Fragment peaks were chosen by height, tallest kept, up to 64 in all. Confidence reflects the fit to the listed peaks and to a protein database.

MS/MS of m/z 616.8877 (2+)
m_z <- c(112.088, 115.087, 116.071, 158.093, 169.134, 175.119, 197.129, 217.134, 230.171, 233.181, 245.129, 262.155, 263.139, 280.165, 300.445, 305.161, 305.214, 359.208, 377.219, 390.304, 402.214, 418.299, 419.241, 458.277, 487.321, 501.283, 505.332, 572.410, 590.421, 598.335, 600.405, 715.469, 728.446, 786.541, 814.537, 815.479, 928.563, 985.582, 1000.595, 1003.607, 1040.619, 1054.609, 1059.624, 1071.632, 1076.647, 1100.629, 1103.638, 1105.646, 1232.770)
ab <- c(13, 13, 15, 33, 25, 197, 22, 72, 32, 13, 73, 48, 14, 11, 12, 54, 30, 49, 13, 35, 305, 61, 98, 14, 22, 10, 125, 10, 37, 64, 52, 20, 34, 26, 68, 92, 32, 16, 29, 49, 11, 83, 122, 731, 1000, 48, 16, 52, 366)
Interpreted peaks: 112.088 = Imm-R-NH3, 158.093 = y1-NH3, 175.119 = y1, 305.161 = y2-NH3, 305.214 = whole tag, 390.304 = a1, 402.214 = y3-NH3, 418.299 = b1, 419.241 = y3, 487.321 = b2-H2O, 501.283 = y4-NH3, 505.332 = b2, 590.421 = a3, 598.335 = y5-NH3, 600.405 = b3-H2O, 715.469 = b4, 728.446 = y6, 786.541 = a5, 814.537 = b5, 815.479 = y7, 1232.770 = parent
Candidate: (+304.21)-LSIPVPFR
How sure: very high
Mods: a TMTpro tag on the N-terminus
Formula: C53[13C]7H98N12[15N]2O13
Monoisotopic mass: 1231.7613 Da
Bond coverage: 5 of 7
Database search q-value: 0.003
Protein match: Titin (TTN, Q8WZ42)
Order not fixed by the main ion series: I3-P4, P6-F7

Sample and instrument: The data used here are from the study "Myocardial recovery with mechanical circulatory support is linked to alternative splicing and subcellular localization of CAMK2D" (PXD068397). Species sampled: Homo sapiens. The protease here was trypsin. Spectrometer: Q Exactive HF-X. Note that fragments of known charge are reported as if singly charged.